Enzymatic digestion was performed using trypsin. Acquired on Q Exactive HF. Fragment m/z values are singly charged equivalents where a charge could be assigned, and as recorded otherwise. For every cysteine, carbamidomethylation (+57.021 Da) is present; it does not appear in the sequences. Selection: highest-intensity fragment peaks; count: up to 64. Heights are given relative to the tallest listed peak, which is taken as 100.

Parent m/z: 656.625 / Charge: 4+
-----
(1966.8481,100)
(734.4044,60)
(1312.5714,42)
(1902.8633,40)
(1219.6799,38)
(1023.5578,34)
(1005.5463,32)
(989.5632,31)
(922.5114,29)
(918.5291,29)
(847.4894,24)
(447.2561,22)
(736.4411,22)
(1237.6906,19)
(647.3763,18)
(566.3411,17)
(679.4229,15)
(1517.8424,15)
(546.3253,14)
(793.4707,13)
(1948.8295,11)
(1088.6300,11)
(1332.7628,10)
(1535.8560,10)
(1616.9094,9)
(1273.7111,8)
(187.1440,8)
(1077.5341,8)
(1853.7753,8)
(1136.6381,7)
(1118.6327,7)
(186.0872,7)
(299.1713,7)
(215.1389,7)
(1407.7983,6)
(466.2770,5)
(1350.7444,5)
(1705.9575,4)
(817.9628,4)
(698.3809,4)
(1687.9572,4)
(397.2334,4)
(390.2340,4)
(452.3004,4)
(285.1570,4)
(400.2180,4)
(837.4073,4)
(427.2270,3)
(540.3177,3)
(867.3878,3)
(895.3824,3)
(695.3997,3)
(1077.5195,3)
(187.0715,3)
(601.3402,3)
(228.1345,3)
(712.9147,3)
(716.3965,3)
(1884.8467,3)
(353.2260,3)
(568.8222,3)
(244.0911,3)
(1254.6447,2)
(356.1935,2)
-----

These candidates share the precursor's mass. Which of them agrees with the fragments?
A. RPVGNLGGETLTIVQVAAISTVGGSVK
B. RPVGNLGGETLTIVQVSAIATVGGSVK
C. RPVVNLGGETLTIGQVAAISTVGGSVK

The answer is C, RPVVNLGGETLTIGQVAAISTVGGSVK. The counts of b and y ions that match are 14 for A, 10 for B and 26 for C.

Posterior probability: 99%
Assigned peaks:
| m/z | ion |
|---|---|
| 390.2340 | y4 |
| 447.2561 | y5 |
| 546.3253 | y6 |
| 647.3763 | y7 |
| 734.4044 | y8 |
| 847.4894 | y9 |
| 918.5291 | y10 |
| 989.5632 | y11 |
| 1088.6300 | y12 |
| 1273.7111 | y14 |
| 353.2260 | b3 |
| 452.3004 | b4 |
| 566.3411 | b5 |
| 679.4229 | b6 |
| 736.4411 | b7 |
| 793.4707 | b8 |
| 397.2334 | b8^2+ |
| 922.5114 | b9 |
| 1023.5578 | b10 |
| 1136.6381 | b11 |
| 568.8222 | b11^2+ |
| 1237.6906 | b12 |
| 1407.7983 | b14 |
| 1535.8560 | b15 |
| 817.9628 | b16^2+ |
| 1705.9575 | b17 |
| 716.3965 | y8-H2O |
| 1005.5463 | b10-H2O |
| 1118.6327 | b11-H2O |
| 1219.6799 | b12-H2O |
| 1332.7628 | b13-H2O |
| 695.3997 | b14-H2O^2+ |
| 1517.8424 | b15-H2O |
| 1616.9094 | b16-H2O |
| 1687.9572 | b17-H2O |
| 186.0872 | int GQ |
| 187.0715 | int GE |
| 187.1440 | int TL-CO |
| 215.1389 | int TL |
| 228.1345 | int NL |
| 244.0911 | int GGE |
| 285.1570 | int NLG |
| 299.1713 | int IGQ |
| 356.1935 | int GQVA |
| 400.2180 | int TIGQ |